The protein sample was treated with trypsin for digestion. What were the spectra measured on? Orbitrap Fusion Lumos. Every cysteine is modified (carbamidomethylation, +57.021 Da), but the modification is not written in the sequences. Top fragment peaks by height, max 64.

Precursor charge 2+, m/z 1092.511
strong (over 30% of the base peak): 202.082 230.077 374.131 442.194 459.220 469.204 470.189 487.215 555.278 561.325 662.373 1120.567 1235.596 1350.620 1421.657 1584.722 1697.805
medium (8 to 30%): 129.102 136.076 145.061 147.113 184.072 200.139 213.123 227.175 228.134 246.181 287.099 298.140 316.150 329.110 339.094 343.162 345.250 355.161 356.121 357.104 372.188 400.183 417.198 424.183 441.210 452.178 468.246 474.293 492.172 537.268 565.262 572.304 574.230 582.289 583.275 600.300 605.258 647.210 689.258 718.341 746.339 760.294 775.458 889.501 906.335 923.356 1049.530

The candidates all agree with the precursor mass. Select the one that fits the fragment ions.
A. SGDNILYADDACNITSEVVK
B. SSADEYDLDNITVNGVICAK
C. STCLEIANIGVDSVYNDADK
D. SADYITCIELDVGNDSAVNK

A, that is, SGDNILYADDACNITSEVVK.

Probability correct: 99%
Assignments: 129.102 [y1-H2O] | 136.076 [immonium Y] | 145.061 [b2] | 147.113 [y1] | 200.139 [int. NI-CO] | 202.082 [int. DN-CO] | 227.175 [int. IL] | 228.134 [int. NI] | 230.077 [int. DN] | 246.181 [y2] | 287.099 [int. GDN] | 298.140 [int. SEV-H2O] | 316.150 [int. SEV] | 343.162 [int. DNI] | 345.250 [y3] | 356.121 [b4-H2O] | 357.104 [b4-NH3] | 374.131 [b4] | 400.183 [int. GDNI] | 417.198 [int. TSEV] | 459.220 [a5] | 469.204 [b5-H2O] | 470.189 [b5-NH3] | 474.293 [y4] | 487.215 [b5] | 561.325 [y5] | 572.304 [a6] | 582.289 [b6-H2O] | 583.275 [b6-NH3] | 600.300 [b6] | 662.373 [y6] | 746.339 [b7-NH3] | 775.458 [y7] | 889.501 [y8] | 1049.530 [y9] | 1120.567 [y10] | 1235.596 [y11] | 1350.620 [y12] | 1421.657 [y13] | 1584.722 [y14] | 1697.805 [y15]